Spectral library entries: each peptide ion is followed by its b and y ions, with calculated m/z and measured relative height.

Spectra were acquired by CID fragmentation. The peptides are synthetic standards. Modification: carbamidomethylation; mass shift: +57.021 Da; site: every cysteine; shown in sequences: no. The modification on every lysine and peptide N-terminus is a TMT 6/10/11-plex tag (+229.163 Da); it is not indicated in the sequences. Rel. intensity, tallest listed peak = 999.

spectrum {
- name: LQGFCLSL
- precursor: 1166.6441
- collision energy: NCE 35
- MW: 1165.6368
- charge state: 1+
m/z	I	annotation
343.254	60	b1
471.313	270	b2
528.334	200	b3
675.403	470	b4
824.397	60	y7
835.433	999	b5
948.517	989	b6
1035.549	919	b7
}

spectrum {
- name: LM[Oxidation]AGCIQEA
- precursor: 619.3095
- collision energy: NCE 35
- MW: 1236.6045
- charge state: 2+
m/z	I	annotation
219.098	100	y2
343.254	50	b1
347.156	200	y3
460.240	150	y4
490.290	150	b2
561.327	200	b3
748.329	100	y7
778.379	350	b5
891.463	999	b6
1019.522	750	b7
}

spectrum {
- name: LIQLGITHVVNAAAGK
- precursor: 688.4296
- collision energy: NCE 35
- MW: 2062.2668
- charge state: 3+
m/z	I	annotation
323.708	10	y5(2+)
343.254	70	b1
376.276	230	y1
430.264	30	y7(2+)
433.297	340	y2
456.338	20	b2
479.798	40	y8(2+)
504.334	440	y3
548.327	50	y9(2+)
553.350	480	b8(2+)
575.371	430	y4
584.397	40	b3
598.851	90	y10(2+)
602.884	999	b9(2+)
646.409	420	y5
652.419	699	b10(2+)
655.393	90	y11(2+)
697.481	20	b4
709.440	569	b11(2+)
740.446	30	y13(2+)
744.959	769	b12(2+)
754.502	100	b5
760.451	400	y6
780.477	609	b13(2+)
804.475	50	y14(2+)
815.996	500	b14(2+)
844.506	120	b15(2+)
859.520	430	y7
861.017	160	y15(2+)
867.586	150	b6
958.588	90	y8
968.634	180	b7
1105.693	50	b8
1204.761	20	b9
1303.830	20	b10
}

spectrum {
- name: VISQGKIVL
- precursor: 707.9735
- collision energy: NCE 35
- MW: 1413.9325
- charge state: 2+
m/z	I	annotation
329.239	240	b1
344.254	10	y3
442.323	150	b2
443.800	20	y6(2+)
529.355	100	b3
536.350	380	b6(2+)
592.892	719	b7(2+)
642.426	999	b8(2+)
657.413	80	b4
701.512	20	y4
714.435	10	b5
758.534	130	y5
886.592	70	y6
973.624	270	y7
1071.693	10	b6
1086.708	300	y8
1184.777	10	b7
}

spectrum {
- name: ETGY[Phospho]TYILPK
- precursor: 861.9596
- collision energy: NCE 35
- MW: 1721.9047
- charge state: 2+
m/z	I	annotation
359.213	80	b1
376.276	180	y1
460.260	40	b2
473.328	999	y2
517.282	20	b3
586.413	310	y3
699.497	60	y4
760.312	60	b4
963.608	50	y6
1024.423	130	b6
1137.507	420	b7
1206.637	20	y7
1250.591	709	b8
1263.659	50	y8
1347.644	20	b9
1364.706	70	y9
}

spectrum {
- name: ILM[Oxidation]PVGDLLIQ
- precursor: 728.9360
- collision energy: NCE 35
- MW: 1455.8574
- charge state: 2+
m/z	I	annotation
260.160	348	y2
343.254	87	b1
373.245	87	y3
456.338	130	b2
486.329	130	y4
601.356	130	y5
603.374	434	b3
658.377	434	y6
757.445	43	y7
799.495	304	b5
854.498	348	y8
856.516	130	b6
971.543	174	b7
1001.534	130	y9
1084.627	304	b8
1114.618	87	y10
1197.711	999	b9
1310.796	739	b10
}